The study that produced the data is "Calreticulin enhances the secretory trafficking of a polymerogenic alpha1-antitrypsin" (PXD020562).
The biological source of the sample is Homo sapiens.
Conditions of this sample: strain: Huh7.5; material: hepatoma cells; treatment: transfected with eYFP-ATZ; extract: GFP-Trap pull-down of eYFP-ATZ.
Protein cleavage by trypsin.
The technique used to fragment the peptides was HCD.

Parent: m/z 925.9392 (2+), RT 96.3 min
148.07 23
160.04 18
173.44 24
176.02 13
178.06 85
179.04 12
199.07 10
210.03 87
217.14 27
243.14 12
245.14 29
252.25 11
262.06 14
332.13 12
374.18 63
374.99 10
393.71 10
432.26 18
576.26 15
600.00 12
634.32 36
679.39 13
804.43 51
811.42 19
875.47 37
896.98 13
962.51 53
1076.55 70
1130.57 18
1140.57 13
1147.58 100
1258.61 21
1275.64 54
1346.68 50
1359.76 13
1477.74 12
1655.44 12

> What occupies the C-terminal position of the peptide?
The residue is arginine (R).

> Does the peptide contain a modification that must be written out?
The answer is no.

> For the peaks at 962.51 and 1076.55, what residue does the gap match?
That is a gap of 114.04, so it matches asparagine (N) (residue mass 114.04).

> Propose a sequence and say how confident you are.
MLEMAQANSAGISDAVSR 99%

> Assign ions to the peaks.
* 217.14 = a2
* 243.14 = internal LE
* 245.14 = b2
* 374.18 = b3
* 432.26 = y4
* 576.26 = b5
* 634.32 = y6
* 804.43 = y8
* 875.47 = y9
* 962.51 = y10
* 1076.55 = y11
* 1130.57 = y12-NH3
* 1147.58 = y12
* 1258.61 = y13-NH3
* 1275.64 = y13
* 1346.68 = y14
* 1477.74 = y15

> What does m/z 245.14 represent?
At m/z 245.14 the ion is b2, which denotes the first 2 residues (ML), charge 1+.

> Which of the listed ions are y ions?
y4, y6, y8, y9, y10, y11, y12, y13, y14 and y15.

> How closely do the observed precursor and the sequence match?
Referenced to the computed m/z of 925.9404, the error is -1.3 ppm.

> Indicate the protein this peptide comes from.
Golgin subfamily A member 4 (GOLGA4, Q13439), residues 1003 to 1020.